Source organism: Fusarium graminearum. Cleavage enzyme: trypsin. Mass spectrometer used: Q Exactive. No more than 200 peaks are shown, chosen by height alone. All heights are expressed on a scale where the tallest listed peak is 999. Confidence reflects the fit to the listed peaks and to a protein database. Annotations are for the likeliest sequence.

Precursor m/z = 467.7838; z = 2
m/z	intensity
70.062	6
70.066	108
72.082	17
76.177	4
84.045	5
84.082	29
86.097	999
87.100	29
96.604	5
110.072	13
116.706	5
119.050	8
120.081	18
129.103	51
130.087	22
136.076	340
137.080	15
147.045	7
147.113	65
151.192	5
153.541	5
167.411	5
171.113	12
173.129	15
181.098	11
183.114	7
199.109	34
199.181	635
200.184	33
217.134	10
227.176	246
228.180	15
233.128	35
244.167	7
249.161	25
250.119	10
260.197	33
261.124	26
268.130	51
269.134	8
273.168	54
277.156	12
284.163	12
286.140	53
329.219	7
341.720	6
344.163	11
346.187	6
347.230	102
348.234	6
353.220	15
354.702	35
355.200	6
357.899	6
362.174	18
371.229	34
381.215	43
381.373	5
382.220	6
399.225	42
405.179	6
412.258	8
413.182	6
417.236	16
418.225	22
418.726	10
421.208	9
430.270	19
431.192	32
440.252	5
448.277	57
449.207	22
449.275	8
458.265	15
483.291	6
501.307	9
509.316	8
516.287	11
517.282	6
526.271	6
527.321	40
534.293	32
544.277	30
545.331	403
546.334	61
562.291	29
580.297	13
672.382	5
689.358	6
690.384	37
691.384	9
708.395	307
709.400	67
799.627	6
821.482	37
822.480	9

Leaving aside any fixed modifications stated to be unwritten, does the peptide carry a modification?
No, there is none to report.

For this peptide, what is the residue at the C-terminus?
Lysine [K].

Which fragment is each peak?
ion	m/z
y(1)	147.113
y(2)	260.197
y(3)	347.230
y(4)	448.277
y(5)	545.331
y(5)^2+	273.168
y(6)	708.395
y(6)^2+	354.702
y(7)	821.482
b(2)	227.176
y(1)-H2O	129.103
y(1)-NH3	130.087
y(3)-H2O	329.219
y(4)-H2O	430.270
y(5)-H2O	527.321
y(6)-H2O	690.384
y(6)-NH3^2+	346.187
a(2)	199.181
PT-CO internal	171.113
PT-H2O internal	181.098
PT internal	199.109
YP-CO internal	233.128
LY-CO internal	249.161
YP internal	261.124
PTS-H2O internal	268.130
LY internal	277.156
PTS internal	286.140
YPT-H2O internal	344.163
YPT internal	362.174
PTSL internal	399.225
YPTS internal	449.207
imm(P)	70.066
imm(K-NH3)	84.082
imm(L/I)	86.097
imm(Y)	136.076
imm(L/I) M+1	87.100
imm(Y) M+1	137.080
a(2) M+1	200.184
b(2) M+1	228.180
PTS-H2O internal M+1	269.134
y(3) M+1	348.234
y(6)^2+ M+1	355.200
y(5) M+1	546.334
y(6)-H2O M+1	691.384
y(6) M+1	709.400
y(7) M+1	822.480

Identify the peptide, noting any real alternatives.
LLYPTSLK
Confidence in the match: near certain, 99%
Other contenders: none

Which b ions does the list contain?
b2.

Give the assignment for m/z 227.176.
Peak at m/z 227.176, assigned b(2): the first 2 residues (LL), charge 1+.

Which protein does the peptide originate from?
D-isomer specific 2-hydroxyacid dehydrogenase NAD-binding domain-containing protein (FUG_LOCUS477726, A0A4E9EI53, Gibberella zeae), residues 46 to 53.